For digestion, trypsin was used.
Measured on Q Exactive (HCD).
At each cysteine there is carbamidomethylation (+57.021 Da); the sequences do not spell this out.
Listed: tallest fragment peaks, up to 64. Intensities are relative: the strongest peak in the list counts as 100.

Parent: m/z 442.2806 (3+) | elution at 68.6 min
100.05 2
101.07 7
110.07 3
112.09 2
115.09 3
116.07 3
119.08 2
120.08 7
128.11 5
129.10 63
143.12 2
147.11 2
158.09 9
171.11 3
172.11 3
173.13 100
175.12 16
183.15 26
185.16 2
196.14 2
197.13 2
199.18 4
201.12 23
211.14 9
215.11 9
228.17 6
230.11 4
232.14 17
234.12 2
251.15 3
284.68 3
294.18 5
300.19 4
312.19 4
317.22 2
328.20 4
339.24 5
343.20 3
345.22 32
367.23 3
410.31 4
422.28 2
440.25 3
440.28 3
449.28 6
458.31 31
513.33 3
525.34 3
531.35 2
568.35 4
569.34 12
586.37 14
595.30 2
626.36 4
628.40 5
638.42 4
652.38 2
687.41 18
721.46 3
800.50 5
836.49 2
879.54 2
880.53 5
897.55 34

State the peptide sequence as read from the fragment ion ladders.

The precursor sits at m/z 442.2806 with charge 3+, so the neutral mass is 1323.820 Da.

y series, reading in from the C-terminus, initial value water plus a proton (19.018):
y1 175.12: +156.10 = R
y2 232.14: +57.02 = G
y3 345.22: +113.08 = L/I
y4 458.31: +113.09 = L/I
y5 586.37: +128.06 = Q
y6 687.41: +101.04 = T
y7 800.50: +113.09 = L/I
y8 897.55: +97.05 = P
Spacing between the final y ion and MH+: 427.28 = a gap, left open

The b series goes from the N-terminus, and its starting value is a proton (1.007):
b2 201.12: +200.11 = a gap that fits L/I + S, or T + V (order open)
b3 300.19: +99.07 = V
b5 525.34: +225.15 = a gap that fits K + P (order open)
b6 638.42: +113.08 = L/I

From b 300.19, y 897.55 and the neutral mass: 128.09 = K

These singly charged ions give only part of the sequence: [200.11 Da]VKPLTQLLGR. Any L could be I.

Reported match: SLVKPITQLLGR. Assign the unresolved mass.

SL weighs 200.116, for the gap of 200.11.
Whole peptide: calculated 1323.824 Da, measured 1323.820.

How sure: 99%
Marked peaks: 173.13 (a2), 897.55 (y8), 345.22 (y3), 458.31 (y4), 183.15 (internal-PI-CO), 201.12 (b2), 687.41 (y6), 232.14 (y2), 175.12 (y1), 586.37 (y5), 569.34 (y5-NH3), 215.11 (y2-NH3), 211.14 (internal-PI), 158.09 (y1-NH3), 101.07 (Q immonium), 228.17 (internal-VK), 449.28 (y8(2+)), 800.50 (y7), 294.18 (internal-PIT-H2O), 339.24 (internal-KPI), 880.53 (y8-NH3), 638.42 (b6), 312.19 (internal-PIT), 328.20 (y3-NH3), 230.11 (internal-TQ), 300.19 (b3), 525.34 (b5), 440.25 (internal-PITQ), 721.46 (b7-H2O), 513.33 (y9(2+)), 343.20 (internal-ITQ), 171.11 (internal-LG), 879.54 (y8-H2O), 112.09 (R-NH3 immonium), 143.12 (internal-LG-CO)